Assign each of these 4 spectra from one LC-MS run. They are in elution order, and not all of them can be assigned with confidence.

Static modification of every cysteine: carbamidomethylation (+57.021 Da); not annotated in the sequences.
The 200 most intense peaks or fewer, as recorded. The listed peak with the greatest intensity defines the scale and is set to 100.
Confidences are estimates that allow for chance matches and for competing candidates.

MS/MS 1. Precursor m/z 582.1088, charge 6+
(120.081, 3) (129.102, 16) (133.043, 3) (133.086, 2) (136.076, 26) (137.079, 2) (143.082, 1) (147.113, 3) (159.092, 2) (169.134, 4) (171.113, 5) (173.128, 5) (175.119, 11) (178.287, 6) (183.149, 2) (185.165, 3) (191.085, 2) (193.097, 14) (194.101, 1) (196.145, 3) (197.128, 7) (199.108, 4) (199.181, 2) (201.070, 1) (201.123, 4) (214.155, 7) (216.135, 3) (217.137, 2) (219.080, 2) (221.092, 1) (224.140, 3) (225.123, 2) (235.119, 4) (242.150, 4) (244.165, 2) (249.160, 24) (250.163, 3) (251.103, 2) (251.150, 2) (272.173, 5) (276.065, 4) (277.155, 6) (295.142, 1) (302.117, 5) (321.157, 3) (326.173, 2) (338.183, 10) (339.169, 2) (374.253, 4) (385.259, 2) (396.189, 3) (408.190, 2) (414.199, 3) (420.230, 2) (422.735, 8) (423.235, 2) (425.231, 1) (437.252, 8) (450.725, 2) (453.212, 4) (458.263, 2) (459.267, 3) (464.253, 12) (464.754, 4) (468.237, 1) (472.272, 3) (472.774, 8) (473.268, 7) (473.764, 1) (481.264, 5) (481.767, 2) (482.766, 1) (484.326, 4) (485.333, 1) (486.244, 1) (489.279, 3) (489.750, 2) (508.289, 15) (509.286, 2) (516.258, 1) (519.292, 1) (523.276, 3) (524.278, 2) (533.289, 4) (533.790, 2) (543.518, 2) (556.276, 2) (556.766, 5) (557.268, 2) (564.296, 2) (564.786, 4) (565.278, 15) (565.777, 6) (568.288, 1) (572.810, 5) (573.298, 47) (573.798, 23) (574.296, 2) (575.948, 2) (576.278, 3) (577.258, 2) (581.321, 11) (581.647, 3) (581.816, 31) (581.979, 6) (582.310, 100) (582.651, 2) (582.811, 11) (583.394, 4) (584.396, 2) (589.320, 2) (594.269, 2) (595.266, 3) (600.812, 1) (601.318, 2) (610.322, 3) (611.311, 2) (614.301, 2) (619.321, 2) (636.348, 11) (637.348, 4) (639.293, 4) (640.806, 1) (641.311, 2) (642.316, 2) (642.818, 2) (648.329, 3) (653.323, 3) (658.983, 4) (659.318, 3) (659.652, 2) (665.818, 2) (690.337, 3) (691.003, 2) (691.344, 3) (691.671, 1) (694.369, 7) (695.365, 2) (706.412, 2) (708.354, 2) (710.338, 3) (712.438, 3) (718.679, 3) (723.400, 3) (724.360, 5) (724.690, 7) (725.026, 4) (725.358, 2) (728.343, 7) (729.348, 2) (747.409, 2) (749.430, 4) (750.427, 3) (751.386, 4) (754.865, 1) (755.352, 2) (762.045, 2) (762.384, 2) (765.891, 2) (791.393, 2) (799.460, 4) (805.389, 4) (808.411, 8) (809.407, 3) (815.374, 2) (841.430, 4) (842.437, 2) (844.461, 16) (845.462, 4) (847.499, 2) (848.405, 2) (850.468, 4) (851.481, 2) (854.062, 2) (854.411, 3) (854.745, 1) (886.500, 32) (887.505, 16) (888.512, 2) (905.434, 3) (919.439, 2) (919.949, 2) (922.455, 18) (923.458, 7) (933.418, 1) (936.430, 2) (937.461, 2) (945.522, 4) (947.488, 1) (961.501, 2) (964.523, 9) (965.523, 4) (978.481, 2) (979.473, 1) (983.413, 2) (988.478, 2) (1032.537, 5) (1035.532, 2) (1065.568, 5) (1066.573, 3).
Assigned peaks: 175.119 [y1 +R], 486.244 [y4 +SHS], 614.301 [y6 +GA], 728.343 [y7 +N], 841.430 [y8 +I], 978.481 [y9 +H], 489.750 [y9++], 690.337 [y12++ +WSQ], 754.865 [y13++ +E], 919.439 [y16++ +SNK], 658.983 [y17+++ +H], 724.360 [y19+++ +PV], 762.045 [y20+++ +L], 221.092 [b2 +GY], 568.288 [b5 +PHL], 468.237 [y4-H2O], 710.338 [y7-H2O], 193.097 [a2], 133.043 [imm. C(cam)], 136.076 [imm. Y], 159.092 [imm. W], 137.079 [imm. Y M+1], 194.101 [a2 M+1], 659.318 [y17+++ M+1], 659.652 [y17+++ M+2], 724.690 [y19+++ M+1], 725.026 [y19+++ M+2], 725.358 [y19+++ M+3], 729.348 [y7 M+1], 762.384 [y20+++ M+1], 842.437 [y8 M+1], 919.949 [y16++ M+1]
Peptide call: GYPHLCSICDLPVHSNKEWSQHINGASHSR via the M+1 peak (confidence 0.90)
Protein match: Matrin-3 (Matr3, Q8K310)

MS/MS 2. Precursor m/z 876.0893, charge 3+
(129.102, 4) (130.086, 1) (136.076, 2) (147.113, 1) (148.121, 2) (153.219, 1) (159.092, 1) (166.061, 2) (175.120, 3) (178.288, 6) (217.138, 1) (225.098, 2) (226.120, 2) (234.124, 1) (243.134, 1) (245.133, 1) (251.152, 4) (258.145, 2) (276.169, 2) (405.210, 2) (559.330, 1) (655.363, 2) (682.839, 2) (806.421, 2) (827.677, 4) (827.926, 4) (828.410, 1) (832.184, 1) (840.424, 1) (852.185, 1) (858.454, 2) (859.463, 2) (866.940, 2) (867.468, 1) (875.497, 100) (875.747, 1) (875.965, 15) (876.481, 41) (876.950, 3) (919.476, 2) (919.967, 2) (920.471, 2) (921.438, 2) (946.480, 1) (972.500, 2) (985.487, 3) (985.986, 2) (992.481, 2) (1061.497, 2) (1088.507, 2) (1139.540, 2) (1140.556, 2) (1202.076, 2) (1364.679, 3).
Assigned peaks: 175.120 [y1 +R], 276.169 [y2 +T], 405.210 [y3 +E], 806.421 [y6 +WSK], 921.438 [y7 +D], 992.481 [y8 +A], 1139.540 [y9 +F], 1364.679 [y11 +PQ], 682.839 [y11++], 251.152 [b2 +IH], 136.076 [imm. Y], 159.092 [imm. W]
Peptide call: IHQGGKTFDYNPQFADWSKETR via the M+1 peak (confidence 0.85)
Protein match: Piwi-like protein 1 (Piwil1, Q9JMB7)

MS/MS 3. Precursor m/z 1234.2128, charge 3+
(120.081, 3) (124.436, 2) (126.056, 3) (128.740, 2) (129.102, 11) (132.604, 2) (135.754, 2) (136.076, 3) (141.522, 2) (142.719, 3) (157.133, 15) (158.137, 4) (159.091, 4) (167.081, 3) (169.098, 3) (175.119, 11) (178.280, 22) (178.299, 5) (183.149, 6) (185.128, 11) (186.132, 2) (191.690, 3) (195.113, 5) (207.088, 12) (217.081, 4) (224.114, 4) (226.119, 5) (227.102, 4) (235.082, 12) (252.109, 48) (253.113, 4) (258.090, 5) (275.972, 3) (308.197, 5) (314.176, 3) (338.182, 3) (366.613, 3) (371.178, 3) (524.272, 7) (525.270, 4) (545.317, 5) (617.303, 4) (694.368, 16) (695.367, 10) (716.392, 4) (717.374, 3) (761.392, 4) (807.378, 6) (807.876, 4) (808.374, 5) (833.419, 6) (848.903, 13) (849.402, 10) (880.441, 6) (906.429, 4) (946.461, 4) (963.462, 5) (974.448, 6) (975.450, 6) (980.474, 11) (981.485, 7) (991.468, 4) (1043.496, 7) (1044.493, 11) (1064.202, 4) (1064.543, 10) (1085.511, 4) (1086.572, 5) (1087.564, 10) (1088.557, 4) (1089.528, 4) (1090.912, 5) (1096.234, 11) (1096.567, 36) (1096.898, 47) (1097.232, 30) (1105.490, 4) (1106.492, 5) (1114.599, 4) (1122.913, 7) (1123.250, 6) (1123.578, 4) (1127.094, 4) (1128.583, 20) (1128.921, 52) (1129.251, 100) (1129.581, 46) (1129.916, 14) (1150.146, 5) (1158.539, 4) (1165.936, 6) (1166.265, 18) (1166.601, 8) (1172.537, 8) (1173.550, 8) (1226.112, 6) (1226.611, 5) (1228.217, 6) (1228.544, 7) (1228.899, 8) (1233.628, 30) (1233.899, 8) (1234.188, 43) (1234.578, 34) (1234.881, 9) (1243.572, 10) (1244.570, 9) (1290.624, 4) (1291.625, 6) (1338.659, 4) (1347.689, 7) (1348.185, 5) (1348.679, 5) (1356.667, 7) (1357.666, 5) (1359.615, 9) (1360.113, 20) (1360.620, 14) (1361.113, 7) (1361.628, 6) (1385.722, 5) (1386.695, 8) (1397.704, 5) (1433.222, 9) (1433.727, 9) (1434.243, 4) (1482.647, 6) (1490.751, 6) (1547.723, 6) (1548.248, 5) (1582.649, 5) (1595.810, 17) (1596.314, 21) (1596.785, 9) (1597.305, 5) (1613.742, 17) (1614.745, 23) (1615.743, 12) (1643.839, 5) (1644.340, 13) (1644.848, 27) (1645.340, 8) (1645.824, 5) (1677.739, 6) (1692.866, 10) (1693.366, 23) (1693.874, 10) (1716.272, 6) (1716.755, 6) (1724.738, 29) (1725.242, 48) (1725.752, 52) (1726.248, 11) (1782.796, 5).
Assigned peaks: 175.119 [y1 +R], 848.903 [y14++], 906.429 [y15++ +D], 1724.738 [y29++], 252.109 [b2 +HN], 975.450 [y8-NH3], 1087.564 [y9-H2O], 1716.272 [y29-NH3++], 235.082 [b2-NH3], 224.114 [a2], 1228.217 [precursor-NH3+++], 120.081 [imm. F], 253.113 [b2 M+1], 849.402 [y14++ M+1], 1228.544 [precursor-NH3+++ M+1], 1725.242 [y29++ M+1], 1725.752 [y29++ M+2], 1726.248 [y29++ M+3]
Peptide call: HNPSTAEEQEMMENLFDALCSCLMLSSNRER via the M+1 peak (confidence 0.55)

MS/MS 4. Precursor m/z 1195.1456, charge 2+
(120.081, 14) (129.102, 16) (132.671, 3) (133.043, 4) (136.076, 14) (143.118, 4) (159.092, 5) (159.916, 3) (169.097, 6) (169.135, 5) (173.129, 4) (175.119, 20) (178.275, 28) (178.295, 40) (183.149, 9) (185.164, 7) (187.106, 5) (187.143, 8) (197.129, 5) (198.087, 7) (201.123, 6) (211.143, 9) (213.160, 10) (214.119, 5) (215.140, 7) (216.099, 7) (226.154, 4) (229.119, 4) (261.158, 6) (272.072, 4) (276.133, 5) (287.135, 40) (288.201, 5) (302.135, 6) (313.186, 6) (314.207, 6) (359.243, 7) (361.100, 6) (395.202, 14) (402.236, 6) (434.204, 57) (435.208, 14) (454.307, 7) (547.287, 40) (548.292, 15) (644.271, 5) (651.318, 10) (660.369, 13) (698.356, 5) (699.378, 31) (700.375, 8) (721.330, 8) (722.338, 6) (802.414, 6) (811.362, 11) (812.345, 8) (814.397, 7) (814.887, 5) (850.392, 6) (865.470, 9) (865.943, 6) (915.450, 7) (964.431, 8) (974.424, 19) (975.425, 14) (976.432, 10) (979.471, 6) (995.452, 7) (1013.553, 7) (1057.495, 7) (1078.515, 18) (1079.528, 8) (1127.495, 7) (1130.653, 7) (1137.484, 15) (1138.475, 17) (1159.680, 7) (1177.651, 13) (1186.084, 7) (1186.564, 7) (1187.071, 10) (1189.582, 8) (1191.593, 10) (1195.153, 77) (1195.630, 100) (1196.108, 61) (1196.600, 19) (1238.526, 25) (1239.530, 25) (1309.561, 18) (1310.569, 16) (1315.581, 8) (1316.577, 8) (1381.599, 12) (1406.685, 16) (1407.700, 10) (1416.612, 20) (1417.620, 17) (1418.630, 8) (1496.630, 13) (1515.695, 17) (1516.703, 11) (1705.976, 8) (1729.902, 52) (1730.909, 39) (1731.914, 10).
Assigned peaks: 175.119 [y1 +R], 288.201 [y2 +L], 359.243 [y3 +A], 699.378 [y7], 814.397 [y8 +D], 915.450 [y9 +T], 1078.515 [y10 +Y], 1191.593 [y11 +I], 1406.685 [y13 +SQ], 1729.902 [y16 +PIL], 865.470 [y16++], 216.099 [b2 +[Carbamyl]-TA], 287.135 [b3 +A], 434.204 [b4 +F], 547.287 [b5 +L], 660.369 [b6 +L], 651.318 [y12-H2O++], 198.087 [b2-H2O], 314.207 [ILS internal], 120.081 [imm. F], 136.076 [imm. Y], 435.208 [b4 M+1], 548.292 [b5 M+1], 700.375 [y7 M+1], 1407.700 [y13 M+1], 1730.909 [y16 M+1], 1731.914 [y16 M+2]
Peptide call: [Carbamyl]-TAAFLLPILSQIYTDGPGEALR (confidence 0.90)
Protein match: Putative ATP-dependent RNA helicase Pl10 (D1Pas1, P16381)

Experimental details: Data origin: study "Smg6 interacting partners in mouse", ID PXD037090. The origin of the sample is Mus musculus. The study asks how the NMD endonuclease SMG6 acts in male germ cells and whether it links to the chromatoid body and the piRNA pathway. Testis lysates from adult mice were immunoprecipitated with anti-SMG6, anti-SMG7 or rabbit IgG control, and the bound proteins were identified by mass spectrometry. Sample conditions: material: chromatoid body from testis; genotype: control (Smg6 floxed, Ngn3-Cre negative); extract: DDX4 immunoprecipitation (chromatoid body isolation). Digestion was done with trypsin. The measurements used LTQ Orbitrap Elite as the mass spectrometer and HCD for fragmentation.